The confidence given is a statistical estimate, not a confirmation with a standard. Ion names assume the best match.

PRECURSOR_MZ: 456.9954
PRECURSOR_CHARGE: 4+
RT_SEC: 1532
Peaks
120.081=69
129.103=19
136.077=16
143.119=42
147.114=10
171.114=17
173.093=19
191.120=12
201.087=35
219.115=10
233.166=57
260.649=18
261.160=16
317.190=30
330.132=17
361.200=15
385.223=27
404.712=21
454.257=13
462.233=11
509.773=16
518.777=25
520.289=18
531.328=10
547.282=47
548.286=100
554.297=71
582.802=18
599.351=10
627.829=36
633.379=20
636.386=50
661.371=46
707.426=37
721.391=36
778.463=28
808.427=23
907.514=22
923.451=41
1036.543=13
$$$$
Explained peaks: 147.114 = y1; 721.391 = y6; 361.200 = y6(2+); 808.427 = y7; 404.712 = y7(2+); 923.451 = y8; 462.233 = y8(2+); 1036.543 = y9; 518.777 = y9(2+); 547.282 = y10(2+); 582.802 = y11(2+); 385.223 = b3; 548.286 = b4; 661.371 = b5; 129.103 = y1-H2O; 509.773 = y9-H2O(2+); 520.289 = a4; 633.379 = a5; 143.119 = int. GL-CO; 171.114 = int. GL; 136.077 = imm. Y
Leading candidate: IRDYLAGLDSPEKGYK
Assignment confidence: almost certain, 99%
Competing matches: n/a
Modified residues: none
Elemental formula: C82H129N21O26
From protein: Branched chain amino acid ABC transporter substrate-binding protein (C3Y92_10800, A0A4P6HKD2)
Protein positions: 337-352
Observed mass: 1823.952 Da

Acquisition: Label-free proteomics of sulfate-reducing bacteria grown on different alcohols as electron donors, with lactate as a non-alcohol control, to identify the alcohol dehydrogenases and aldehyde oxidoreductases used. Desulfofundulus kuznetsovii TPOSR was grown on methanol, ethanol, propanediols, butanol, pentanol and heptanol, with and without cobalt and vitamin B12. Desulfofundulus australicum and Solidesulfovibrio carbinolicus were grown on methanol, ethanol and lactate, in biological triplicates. Recorded for this sample: material: cells; genotype: wild type; treatment: electron donor: methanol; dose: 20 mM; medium: sulfate basal medium with cobalt and vitamin B12; time: mid-exponential phase. Digestion of the proteins employed trypsin. Fragmentation: HCD; instrument: Orbitrap Exploris 480.